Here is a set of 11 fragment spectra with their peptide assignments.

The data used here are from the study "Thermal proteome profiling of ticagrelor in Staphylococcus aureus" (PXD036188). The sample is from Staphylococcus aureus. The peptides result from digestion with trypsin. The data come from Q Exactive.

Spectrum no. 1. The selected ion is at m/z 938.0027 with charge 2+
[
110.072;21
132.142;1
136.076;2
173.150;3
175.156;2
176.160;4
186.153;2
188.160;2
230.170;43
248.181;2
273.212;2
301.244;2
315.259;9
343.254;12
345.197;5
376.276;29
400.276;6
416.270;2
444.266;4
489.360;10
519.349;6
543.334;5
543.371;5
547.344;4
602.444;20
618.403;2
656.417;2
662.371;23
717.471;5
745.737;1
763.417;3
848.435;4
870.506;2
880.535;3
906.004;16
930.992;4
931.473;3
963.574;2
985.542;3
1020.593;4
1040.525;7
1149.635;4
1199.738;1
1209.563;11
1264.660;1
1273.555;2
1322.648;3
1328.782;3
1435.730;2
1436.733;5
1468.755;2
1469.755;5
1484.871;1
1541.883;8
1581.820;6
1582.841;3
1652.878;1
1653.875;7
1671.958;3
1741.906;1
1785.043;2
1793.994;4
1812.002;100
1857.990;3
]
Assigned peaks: 376.276: y(1) +K(+229.16); 489.360: y(2) +I; 602.444: y(3) +L; 717.471: y(4) +D; 880.535: y(5) +Y; 343.254: b(1) +(+229.16)-L; 400.276: b(2) +G; 547.344: b(3) +F; 662.371: b(4) +D; 848.435: b(6) +EG; 1273.555: b(9) +M(+15.99)YD; 963.574: y(6)-CH4SO; 1020.593: y(7)-CH4SO; 1149.635: y(8)-CH4SO; 1264.660: y(9)-CH4SO; 1468.755: y(11)-CH4SO; 931.473: b(7)-CH4SO; 1209.563: b(9)-CH4SO; 1322.648: b(10)-CH4SO; 1435.730: b(11)-CH4SO; 315.259: a(1); 519.349: a(3); 906.004: precursor-CH4SO²⁺; 136.076: Y immonium; 230.170: cleaved tag
Likeliest peptide: (+229.16)-LGFDEGM(+15.99)YDLIK(+229.16) (confidence 99%)
Formula: C80[13C]8H137N15[15N]2O25S
Share of listed intensity explained: 48%
Bond coverage: 10 of 11

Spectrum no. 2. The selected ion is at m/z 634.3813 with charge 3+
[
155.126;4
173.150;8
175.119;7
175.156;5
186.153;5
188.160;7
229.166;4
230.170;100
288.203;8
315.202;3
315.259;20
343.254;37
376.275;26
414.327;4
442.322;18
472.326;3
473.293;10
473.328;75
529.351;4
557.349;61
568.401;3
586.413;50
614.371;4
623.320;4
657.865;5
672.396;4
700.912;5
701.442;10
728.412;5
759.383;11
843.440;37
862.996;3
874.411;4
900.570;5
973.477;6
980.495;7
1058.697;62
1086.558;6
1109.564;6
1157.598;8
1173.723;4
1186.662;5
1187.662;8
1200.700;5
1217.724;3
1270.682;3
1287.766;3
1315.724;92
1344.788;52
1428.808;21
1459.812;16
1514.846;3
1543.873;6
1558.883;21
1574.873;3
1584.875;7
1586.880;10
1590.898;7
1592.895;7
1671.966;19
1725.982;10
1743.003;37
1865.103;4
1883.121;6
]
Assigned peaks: 376.275: y(1) +K(+229.16); 473.328: y(2) +P; 586.413: y(3) +L; 701.442: y(4) +D; 1058.697: y(5) +K(+229.16); 1173.723: y(6) +D; 1287.766: y(7) +N; 1344.788: y(8) +G; 1459.812: y(9) +D; 1558.883: y(10) +V; 343.254: b(1) +(+229.16)-L; 442.322: b(2) +V; 557.349: b(3) +D; 614.371: b(4) +G; 728.412: b(5) +N; 843.440: b(6) +D; 1200.700: b(7) +K(+229.16); 1315.724: b(8) +D; 1428.808: b(9) +L; 568.401: y(3)-H2O; 315.259: a(1); 414.327: a(2); 529.351: a(3); 473.293: internal DK(+229.16); 230.170: cleaved tag
Likeliest peptide: (+229.16)-LVDGNDK(+229.16)DLPK(+229.16) (confidence 99%)
Formula: C76[13C]12H148N17[15N]3O25
Share of listed intensity explained: 74%
Bond coverage: 10 of 10

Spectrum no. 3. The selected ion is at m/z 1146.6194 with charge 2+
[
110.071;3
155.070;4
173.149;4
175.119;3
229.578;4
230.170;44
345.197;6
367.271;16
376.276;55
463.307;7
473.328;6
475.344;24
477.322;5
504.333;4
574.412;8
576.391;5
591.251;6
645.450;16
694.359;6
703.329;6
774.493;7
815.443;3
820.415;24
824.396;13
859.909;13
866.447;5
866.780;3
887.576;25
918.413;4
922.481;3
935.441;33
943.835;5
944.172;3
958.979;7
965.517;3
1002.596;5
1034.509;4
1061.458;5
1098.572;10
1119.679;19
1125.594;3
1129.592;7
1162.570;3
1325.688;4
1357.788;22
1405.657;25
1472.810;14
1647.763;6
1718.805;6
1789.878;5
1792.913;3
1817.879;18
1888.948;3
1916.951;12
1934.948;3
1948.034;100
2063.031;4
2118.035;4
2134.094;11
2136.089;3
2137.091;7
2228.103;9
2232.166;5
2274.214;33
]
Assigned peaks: 376.276: y(1) +K(+229.16); 475.344: y(2) +V; 574.412: y(3) +V; 645.450: y(4) +A; 774.493: y(5) +E; 887.576: y(6) +I; 1002.596: y(7) +D; 1357.788: y(10) +VQQ; 1472.810: y(11) +D; 1948.034: y(15); 345.197: b(1) +(+229.16)-D; 820.415: b(5); 935.441: b(6) +D; 1034.509: b(7) +V; 1162.570: b(8) +Q; 1405.657: b(10) +QD; 703.329: b(10)²⁺; 824.396: b(12)²⁺ +IE; 1718.805: b(13) +A; 859.909: b(13)²⁺; 1817.879: b(14) +V; 1916.951: b(15) +V; 958.979: b(15)²⁺; 965.517: y(15)-H2O²⁺; 918.413: b(6)-NH3; 1888.948: a(15); 230.170: cleaved tag
Likeliest peptide: (+229.16)-DGRFDDVQQDIEAVVK(+229.16) (confidence 99%)
Formula: C94[13C]8H164N24[15N]2O33
Share of listed intensity explained: 68%
Bond coverage: 12 of 15

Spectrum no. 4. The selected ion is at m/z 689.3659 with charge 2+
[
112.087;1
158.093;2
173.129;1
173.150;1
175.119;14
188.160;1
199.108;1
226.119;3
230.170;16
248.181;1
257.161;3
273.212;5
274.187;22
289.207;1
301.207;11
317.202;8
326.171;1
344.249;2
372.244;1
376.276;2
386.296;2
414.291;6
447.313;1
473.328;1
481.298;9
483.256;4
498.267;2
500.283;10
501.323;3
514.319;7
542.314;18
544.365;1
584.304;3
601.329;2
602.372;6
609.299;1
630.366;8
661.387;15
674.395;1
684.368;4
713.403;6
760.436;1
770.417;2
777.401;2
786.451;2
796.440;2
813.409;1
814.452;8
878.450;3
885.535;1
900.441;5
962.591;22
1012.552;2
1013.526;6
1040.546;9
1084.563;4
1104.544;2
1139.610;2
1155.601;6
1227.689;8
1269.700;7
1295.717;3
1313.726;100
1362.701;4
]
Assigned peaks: 175.119: y(1) +R; 274.187: y(2) +V; 500.283: y(4) +PE; 601.329: y(5) +T; 301.207: b(1) +(+229.16)-A; 414.291: b(2) +L; 501.323: b(3) +S; 630.366: b(4) +E; 777.401: b(5) +M(+15.99); 878.450: b(6) +T; 1104.544: b(8) +PE; 158.093: y(1)-NH3; 257.161: y(2)-NH3; 483.256: y(4)-NH3; 584.304: y(5)-NH3; 684.368: y(6)-CH4SO; 813.409: y(7)-CH4SO; 900.441: y(8)-CH4SO; 1013.526: y(9)-CH4SO; 713.403: b(5)-CH4SO; 814.452: b(6)-CH4SO; 1040.546: b(8)-CH4SO; 1139.610: b(9)-CH4SO; 273.212: a(1); 386.296: a(2); 473.328: a(3); 602.372: a(4); 326.171: internal PEV; 112.087: R-NH3 immonium; 230.170: cleaved tag
Likeliest peptide: (+229.16)-ALSEM(+15.99)TPEVR (confidence 99%)
Formula: C55[13C]4H101N14[15N]O20S
Share of listed intensity explained: 41%
Bond coverage: 8 of 9

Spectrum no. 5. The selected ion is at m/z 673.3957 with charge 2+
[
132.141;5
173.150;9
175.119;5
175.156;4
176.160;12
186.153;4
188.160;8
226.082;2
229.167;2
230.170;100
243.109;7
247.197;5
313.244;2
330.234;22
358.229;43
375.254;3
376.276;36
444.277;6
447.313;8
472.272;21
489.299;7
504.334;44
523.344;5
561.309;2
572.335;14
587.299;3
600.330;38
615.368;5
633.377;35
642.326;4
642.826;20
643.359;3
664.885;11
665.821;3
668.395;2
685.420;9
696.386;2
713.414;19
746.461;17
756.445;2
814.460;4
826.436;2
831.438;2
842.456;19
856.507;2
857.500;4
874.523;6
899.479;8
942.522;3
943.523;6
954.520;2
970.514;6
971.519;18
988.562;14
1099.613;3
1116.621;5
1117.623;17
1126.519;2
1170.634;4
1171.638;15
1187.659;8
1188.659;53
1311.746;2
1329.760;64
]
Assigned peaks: 376.276: y(1) +K(+229.16); 447.313: y(2) +A; 504.334: y(3) +G; 633.377: y(4) +E; 746.461: y(5) +I; 874.523: y(6) +Q; 988.562: y(7) +N; 358.229: b(1) +(+229.16)-Q; 472.272: b(2) +N; 600.330: b(3) +Q; 713.414: b(4) +I; 842.456: b(5) +E; 899.479: b(6) +G; 970.514: b(7) +A; 615.368: y(4)-H2O; 856.507: y(6)-H2O; 857.500: y(6)-NH3; 696.386: b(4)-NH3; 330.234: a(1); 444.277: a(2); 572.335: a(3); 685.420: a(4); 814.460: a(5); 942.522: a(7); 664.885: precursor-NH3²⁺; 243.109: internal NQ; 230.170: cleaved tag
Likeliest peptide: (+229.16)-QNQIEGAK(+229.16) (confidence 99%)
Formula: C52[13C]8H102N14[15N]2O18
Share of listed intensity explained: 61%
Bond coverage: 7 of 7

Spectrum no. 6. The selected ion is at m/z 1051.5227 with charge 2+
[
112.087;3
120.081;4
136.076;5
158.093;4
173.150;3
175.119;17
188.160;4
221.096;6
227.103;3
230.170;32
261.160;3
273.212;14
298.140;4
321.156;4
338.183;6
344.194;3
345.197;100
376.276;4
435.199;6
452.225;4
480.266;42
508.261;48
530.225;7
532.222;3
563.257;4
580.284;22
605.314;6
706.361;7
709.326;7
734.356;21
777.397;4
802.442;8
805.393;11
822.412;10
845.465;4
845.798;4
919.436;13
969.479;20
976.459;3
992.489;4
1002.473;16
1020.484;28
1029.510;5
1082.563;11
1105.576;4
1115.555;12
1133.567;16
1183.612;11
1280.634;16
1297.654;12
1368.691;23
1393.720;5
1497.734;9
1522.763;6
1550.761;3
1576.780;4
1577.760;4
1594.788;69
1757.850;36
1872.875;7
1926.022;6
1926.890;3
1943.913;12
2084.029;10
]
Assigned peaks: 175.119: y(1) +R; 338.183: y(2) +Y; 452.225: y(3) +N; 580.284: y(4) +Q; 709.326: y(5) +E; 822.412: y(6) +L; 969.479: y(7) +F; 1082.563: y(8) +I; 1183.612: y(9) +T; 1297.654: y(10) +N; 1368.691: y(11) +A; 1497.734: y(12) +E; 1594.788: y(13) +P; 1757.850: y(14) +Y; 345.197: b(1) +(+229.16)-D; 508.261: b(2) +Y; 605.314: b(3) +P; 734.356: b(4) +E; 805.393: b(5) +A; 919.436: b(6) +N; 1020.484: b(7) +T; 1133.567: b(8) +I; 1280.634: b(9) +F; 1393.720: b(10) +L; 1522.763: b(11) +E; 158.093: y(1)-NH3; 321.156: y(2)-NH3; 435.199: y(3)-NH3; 563.257: y(4)-NH3; 1576.780: y(13)-H2O; 1577.760: y(13)-NH3; 1002.473: b(7)-H2O; 1115.555: b(8)-H2O; 480.266: a(2); 706.361: a(4); 777.397: a(5); 992.489: a(7); 1105.576: a(8); 227.103: internal PE; 261.160: internal IF; 298.140: internal PEA; 112.087: R-NH3 immonium; 120.081: F immonium; 136.076: Y immonium; 230.170: cleaved tag
Likeliest peptide: (+229.16)-DYPEANTIFLEQNYR (confidence 99%)
Formula: C92[13C]4H141N22[15N]O30
Share of listed intensity explained: 86%
Bond coverage: 14 of 14

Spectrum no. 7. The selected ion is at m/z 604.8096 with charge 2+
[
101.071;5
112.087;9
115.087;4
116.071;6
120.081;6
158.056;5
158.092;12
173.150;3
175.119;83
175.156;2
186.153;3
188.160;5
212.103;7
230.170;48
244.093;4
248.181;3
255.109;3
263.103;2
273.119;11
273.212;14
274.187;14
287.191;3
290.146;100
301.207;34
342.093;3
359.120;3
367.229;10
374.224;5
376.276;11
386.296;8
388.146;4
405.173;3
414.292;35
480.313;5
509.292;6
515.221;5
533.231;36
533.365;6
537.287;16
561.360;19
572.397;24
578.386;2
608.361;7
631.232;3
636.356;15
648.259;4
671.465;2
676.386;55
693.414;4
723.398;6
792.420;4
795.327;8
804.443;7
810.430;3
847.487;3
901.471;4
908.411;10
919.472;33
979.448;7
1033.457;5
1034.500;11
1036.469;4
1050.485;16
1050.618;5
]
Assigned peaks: 175.119: y(1) +R; 290.146: y(2) +D; 405.173: y(3) +D; 533.231: y(4) +Q; 648.259: y(5) +D; 795.327: y(6) +F; 908.411: y(7) +L; 301.207: b(1) +(+229.16)-A; 414.292: b(2) +L; 561.360: b(3) +F; 676.386: b(4) +D; 804.443: b(5) +Q; 919.472: b(6) +D; 1034.500: b(7) +D; 158.092: y(1)-NH3; 273.119: y(2)-NH3; 388.146: y(3)-NH3; 515.221: y(4)-H2O; 631.232: y(5)-NH3; 273.212: a(1); 386.296: a(2); 533.365: a(3); 244.093: internal DQ; 263.103: internal FD; 359.120: internal DQD; 101.071: Q immonium; 112.087: R-NH3 immonium; 120.081: F immonium; 230.170: cleaved tag
Likeliest peptide: (+229.16)-ALFDQDDR (confidence 99%)
Formula: C49[13C]4H82N13[15N]O18
Share of listed intensity explained: 72%
Bond coverage: 7 of 7

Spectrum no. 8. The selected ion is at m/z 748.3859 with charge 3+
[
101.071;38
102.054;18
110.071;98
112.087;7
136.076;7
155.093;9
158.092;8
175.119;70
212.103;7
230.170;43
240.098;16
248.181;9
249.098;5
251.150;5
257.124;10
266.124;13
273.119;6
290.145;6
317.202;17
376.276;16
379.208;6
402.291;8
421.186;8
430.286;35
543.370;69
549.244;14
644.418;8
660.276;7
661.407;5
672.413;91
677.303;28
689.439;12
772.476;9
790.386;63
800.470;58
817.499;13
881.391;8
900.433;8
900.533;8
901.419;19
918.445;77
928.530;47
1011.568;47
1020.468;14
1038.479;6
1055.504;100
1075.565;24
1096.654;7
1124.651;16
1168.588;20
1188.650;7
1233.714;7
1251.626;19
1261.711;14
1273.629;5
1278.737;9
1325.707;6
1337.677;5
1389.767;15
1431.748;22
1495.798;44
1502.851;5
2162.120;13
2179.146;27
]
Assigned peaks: 175.119: y(1) +R; 290.145: y(2) +D; 421.186: y(3) +M; 549.244: y(4) +Q; 677.303: y(5) +Q; 790.386: y(6) +L; 918.445: y(7) +Q; 1055.504: y(8) +H; 1168.588: y(9) +I; 317.202: b(1) +(+229.16)-S; 430.286: b(2) +I; 543.370: b(3) +L; 672.413: b(4) +E; 800.470: b(5) +Q; 928.530: b(6) +Q; 1075.565: b(7) +M(+15.99); 1188.650: b(8) +I; 1325.707: b(9) +H; 158.092: y(1)-NH3; 273.119: y(2)-NH3; 660.276: y(5)-NH3; 900.433: y(7)-H2O; 901.419: y(7)-NH3; 1038.479: y(8)-NH3; 1251.626: y(10)-CH4SO; 1011.568: b(7)-CH4SO; 1124.651: b(8)-CH4SO; 1261.711: b(9)-CH4SO; 1389.767: b(10)-CH4SO; 1502.851: b(11)-CH4SO; 402.291: a(2); 644.418: a(4); 772.476: a(5); 900.533: a(6); 251.150: internal IH; 257.124: internal QQ; 266.124: internal HQ; 379.208: internal IHQ; 101.071: Q immonium; 102.054: E immonium; 110.071: H immonium; 112.087: R-NH3 immonium; 230.170: cleaved tag
Likeliest peptide: (+229.16)-SILEQQM(+15.99)IHQLQQMDR (confidence 99%)
Formula: C91[13C]4H160N27[15N]O30S2
Share of listed intensity explained: 82%
Bond coverage: 15 of 15

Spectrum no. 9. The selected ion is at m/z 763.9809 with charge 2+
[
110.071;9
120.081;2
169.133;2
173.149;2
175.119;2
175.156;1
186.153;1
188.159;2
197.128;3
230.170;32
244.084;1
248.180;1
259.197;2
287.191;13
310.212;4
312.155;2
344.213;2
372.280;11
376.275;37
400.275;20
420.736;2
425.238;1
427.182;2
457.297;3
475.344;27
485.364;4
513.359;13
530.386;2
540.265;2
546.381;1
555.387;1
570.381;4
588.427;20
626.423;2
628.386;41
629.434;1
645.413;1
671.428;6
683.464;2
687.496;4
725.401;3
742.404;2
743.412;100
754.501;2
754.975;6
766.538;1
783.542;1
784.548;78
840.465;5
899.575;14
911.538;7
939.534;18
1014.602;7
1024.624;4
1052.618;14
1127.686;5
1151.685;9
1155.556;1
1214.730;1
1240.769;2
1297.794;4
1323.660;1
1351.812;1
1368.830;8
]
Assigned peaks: 376.275: y(1) +K(+229.16); 475.344: y(2) +V; 588.427: y(3) +I; 687.496: y(4) +V; 784.548: y(5) +P; 899.575: y(6) +D; 1014.602: y(7) +D; 1127.686: y(8) +L; 1240.769: y(9) +L; 287.191: b(1) +(+229.16)-G; 400.275: b(2) +L; 513.359: b(3) +L; 628.386: b(4) +D; 743.412: b(5) +D; 840.465: b(6) +P; 939.534: b(7) +V; 1052.618: b(8) +I; 1151.685: b(9) +V; 725.401: b(5)-H2O; 259.197: a(1); 372.280: a(2); 485.364: a(3); 911.538: a(7); 1024.624: a(8); 754.975: precursor-H2O²⁺; 169.133: internal PV-CO; 197.128: internal PV; 310.212: internal PVI; 312.155: internal DPV; 425.238: internal DPVI; 427.182: internal DDPV; 230.170: cleaved tag
Likeliest peptide: (+229.16)-GLLDDPVIVK(+229.16) (confidence 99%)
Formula: C65[13C]8H125N13[15N]2O19
Share of listed intensity explained: 87%
Bond coverage: 9 of 9

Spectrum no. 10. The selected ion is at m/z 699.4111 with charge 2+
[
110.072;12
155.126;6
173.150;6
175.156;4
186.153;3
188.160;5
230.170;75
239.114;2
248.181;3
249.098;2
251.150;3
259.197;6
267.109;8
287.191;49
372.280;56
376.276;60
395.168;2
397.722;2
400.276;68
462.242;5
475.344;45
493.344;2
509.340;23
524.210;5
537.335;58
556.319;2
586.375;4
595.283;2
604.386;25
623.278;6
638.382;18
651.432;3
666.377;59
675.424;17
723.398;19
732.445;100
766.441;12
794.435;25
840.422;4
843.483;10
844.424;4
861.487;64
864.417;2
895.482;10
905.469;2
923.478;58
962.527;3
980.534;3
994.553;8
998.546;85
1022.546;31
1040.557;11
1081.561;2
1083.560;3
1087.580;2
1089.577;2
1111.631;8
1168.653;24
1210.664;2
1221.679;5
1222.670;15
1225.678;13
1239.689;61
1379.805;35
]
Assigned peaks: 376.276: y(1) +K(+229.16); 475.344: y(2) +V; 604.386: y(3) +E; 675.424: y(4) +A; 732.445: y(5) +G; 861.487: y(6) +E; 998.546: y(7) +H; 1111.631: y(8) +I; 556.319: y(8)²⁺; 287.191: b(1) +(+229.16)-G; 400.276: b(2) +I; 537.335: b(3) +H; 666.377: b(4) +E; 723.398: b(5) +G; 794.435: b(6) +A; 397.722: b(6)²⁺; 923.478: b(7) +E; 462.242: b(7)²⁺; 1022.546: b(8) +V; 586.375: y(3)-H2O; 843.483: y(6)-H2O; 980.534: y(7)-H2O; 905.469: b(7)-H2O; 259.197: a(1); 372.280: a(2); 509.340: a(3); 638.382: a(4); 766.441: a(6); 895.482: a(7); 994.553: a(8); 239.114: internal HE-CO; 249.098: internal HE-H2O; 251.150: internal IH; 267.109: internal HE; 395.168: internal HEGA; 110.072: H immonium; 230.170: cleaved tag
Likeliest peptide: (+229.16)-GIHEGAEVK(+229.16) (confidence 99%)
Formula: C56[13C]8H106N14[15N]2O18
Share of listed intensity explained: 82%
Bond coverage: 8 of 8

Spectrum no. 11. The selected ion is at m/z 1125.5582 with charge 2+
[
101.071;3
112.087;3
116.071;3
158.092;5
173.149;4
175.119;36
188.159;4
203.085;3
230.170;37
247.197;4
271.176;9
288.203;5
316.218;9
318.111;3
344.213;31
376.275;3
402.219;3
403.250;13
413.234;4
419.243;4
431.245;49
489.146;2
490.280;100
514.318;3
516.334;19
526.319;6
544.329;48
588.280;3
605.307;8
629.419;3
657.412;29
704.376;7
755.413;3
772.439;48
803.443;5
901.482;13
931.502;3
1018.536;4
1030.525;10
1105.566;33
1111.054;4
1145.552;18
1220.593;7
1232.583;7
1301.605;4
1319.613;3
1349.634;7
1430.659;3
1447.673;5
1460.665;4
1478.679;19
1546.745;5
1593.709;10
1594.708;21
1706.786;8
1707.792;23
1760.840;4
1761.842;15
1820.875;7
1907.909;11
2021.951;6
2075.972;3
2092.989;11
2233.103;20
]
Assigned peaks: 175.119: y(1) +R; 288.203: y(2) +L; 419.243: y(3) +M; 490.280: y(4) +A; 605.307: y(5) +D; 704.376: y(6) +V; 803.443: y(7) +V; 931.502: y(8) +Q; 1018.536: y(9) +S; 1105.566: y(10) +S; 1220.593: y(11) +D; 1349.634: y(12) +E; 1478.679: y(13) +E; 1593.709: y(14) +D; 1706.786: y(15) +I; 344.213: b(1) +(+229.16)-N; 431.245: b(2) +S; 544.329: b(3) +I; 657.412: b(4) +I; 772.439: b(5) +D; 901.482: b(6) +E; 1030.525: b(7) +E; 1145.552: b(8) +D; 1232.583: b(9) +S; 1319.613: b(10) +S; 1447.673: b(11) +Q; 1546.745: b(12) +V; 1760.840: b(14) +VD; 158.092: y(1)-NH3; 271.176: y(2)-NH3; 402.219: y(3)-NH3; 588.280: y(5)-NH3; 1460.665: y(13)-H2O; 413.234: b(2)-H2O; 526.319: b(3)-H2O; 755.413: b(5)-NH3; 1301.605: b(10)-H2O; 1430.659: b(11)-NH3; 316.218: a(1); 403.250: a(2); 516.334: a(3); 629.419: a(4); 203.085: internal AM; 318.111: internal DAM; 489.146: internal DEED; 101.071: Q immonium; 112.087: R-NH3 immonium; 230.170: cleaved tag
Likeliest peptide: (+229.16)-NSIIDEEDSSQVVDAMLR (confidence 99%)
Formula: C90[13C]4H157N24[15N]O36S
Share of listed intensity explained: 82%
Bond coverage: 17 of 17